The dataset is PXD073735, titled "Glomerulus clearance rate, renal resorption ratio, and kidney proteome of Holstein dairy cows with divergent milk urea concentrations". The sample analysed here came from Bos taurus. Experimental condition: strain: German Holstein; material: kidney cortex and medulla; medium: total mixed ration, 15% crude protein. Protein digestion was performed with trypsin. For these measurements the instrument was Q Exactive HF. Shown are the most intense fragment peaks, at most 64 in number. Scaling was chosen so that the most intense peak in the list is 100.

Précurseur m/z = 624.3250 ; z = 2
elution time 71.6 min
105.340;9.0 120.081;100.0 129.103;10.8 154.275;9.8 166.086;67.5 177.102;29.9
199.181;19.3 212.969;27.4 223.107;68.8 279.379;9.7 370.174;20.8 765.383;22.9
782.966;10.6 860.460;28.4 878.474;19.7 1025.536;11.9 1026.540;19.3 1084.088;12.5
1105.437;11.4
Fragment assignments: 120.081 F immonium | 166.086 y1 | 199.181 a2 | 223.107 y2 | 370.174 y3 | 765.383 b7 | 860.460 b8-H2O | 878.474 b8 | 1025.536 b9
ID: LLQEHGSIFGF
Confidence: 85%
Alternatives: something else, probability 15%
Modified residues: none; Calculated mass: 1246.6346 Da; Mass error: +0.7 ppm; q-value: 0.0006; Taxon: Bos taurus; Measured neutral mass: 1246.635 Da; Specificity: one end was not made by the enzyme